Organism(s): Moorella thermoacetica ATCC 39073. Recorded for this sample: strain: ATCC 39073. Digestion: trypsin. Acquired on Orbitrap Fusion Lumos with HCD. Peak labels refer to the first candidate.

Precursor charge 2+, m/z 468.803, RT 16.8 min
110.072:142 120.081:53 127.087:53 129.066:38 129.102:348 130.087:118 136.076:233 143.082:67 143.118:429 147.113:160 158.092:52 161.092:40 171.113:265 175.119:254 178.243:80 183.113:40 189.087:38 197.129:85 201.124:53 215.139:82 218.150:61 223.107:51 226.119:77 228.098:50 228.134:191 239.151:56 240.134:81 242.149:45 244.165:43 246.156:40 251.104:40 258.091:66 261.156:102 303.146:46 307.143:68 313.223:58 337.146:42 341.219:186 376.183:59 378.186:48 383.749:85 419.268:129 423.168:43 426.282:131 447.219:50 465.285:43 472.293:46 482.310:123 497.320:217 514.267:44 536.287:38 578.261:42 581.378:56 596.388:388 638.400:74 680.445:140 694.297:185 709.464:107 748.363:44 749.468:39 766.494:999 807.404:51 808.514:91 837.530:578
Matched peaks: y1 +K at 147.11, y2 +P at 244.17, y4 +RP at 497.32, y7 +GLV at 766.49, y7++ at 383.75, y8 +A at 837.53, y8++ at 419.27, b2 +VA at 171.11, b3 +G at 228.13, b4 +L at 341.22, b6 +VR at 596.39, y1-H2O at 129.10, y1-NH3 at 130.09, y7-NH3 at 749.47, a2 at 143.12, a4 at 313.22, int. AG at 129.07, int. AGL at 242.15, int. GLVR at 426.28
Assignment: VAGLVRPPK
Assignment confidence: 99%
PTMs: none; Elemental formula: C43H77N13O10; Bonds covered: 8 of 8; Observed mass: 935.591 Da; Order not fixed by the main ion series: none
Probably mixed in: STGLMADNK (2+), giving b2 at 189.09, y2 at 261.16, y3 at 376.18, y4 at 447.22, y5 at 578.26, y7 at 748.36